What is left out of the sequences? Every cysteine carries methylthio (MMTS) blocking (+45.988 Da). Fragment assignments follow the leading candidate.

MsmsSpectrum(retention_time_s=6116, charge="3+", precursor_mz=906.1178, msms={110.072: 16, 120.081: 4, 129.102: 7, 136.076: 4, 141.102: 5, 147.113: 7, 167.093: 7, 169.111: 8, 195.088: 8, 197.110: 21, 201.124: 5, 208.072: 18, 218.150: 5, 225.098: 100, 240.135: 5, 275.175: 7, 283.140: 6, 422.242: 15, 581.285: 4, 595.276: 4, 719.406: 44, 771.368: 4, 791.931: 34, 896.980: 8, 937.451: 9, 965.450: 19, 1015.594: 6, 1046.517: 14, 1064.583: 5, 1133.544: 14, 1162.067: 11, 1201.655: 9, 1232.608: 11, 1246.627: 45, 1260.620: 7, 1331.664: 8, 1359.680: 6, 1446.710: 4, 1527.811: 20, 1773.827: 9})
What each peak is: {"y(1) +K": 147.113, "y(2) +A": 218.150, "y(3) +G": 275.175, "y(4) +F": 422.242, "y(7) +PSI": 719.406, "y(10) +PDD": 1046.517, "y(11) +S": 1133.544, "y(12) +V": 1232.608, "y(13) +V": 1331.664, "y(15) +PV": 1527.811, "y(25)²⁺": 1246.627, "b(2) +SH": 225.098, "b(12)²⁺": 595.276, "y(1)-H2O": 129.102, "y(2)-NH3": 201.124, "int(GH-CO)": 167.093, "int(GH)": 195.088, "int(PAA)": 240.135, "imm. H": 110.072, "imm. F": 120.081}
Candidates, best first:
1. SHPAASLMAEGHPVVVSPDDPSIFGAK	90%
Formula: C120H186N32O38S
Precursor mass error: -0.4 ppm
Share of listed intensity explained: 64%
Backbone bonds with an ion: 11 of 26
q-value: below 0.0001
Precursor neutral mass: 2715.332 Da

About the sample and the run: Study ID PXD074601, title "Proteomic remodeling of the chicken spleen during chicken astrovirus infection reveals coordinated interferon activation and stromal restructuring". Biological source: Gallus gallus. Conditions of this sample: strain: specific-pathogen-free White Leghorn; material: spleen; time: 4 days post-infection. The enzyme used for digestion was trypsin. Source instrument: Q Exactive.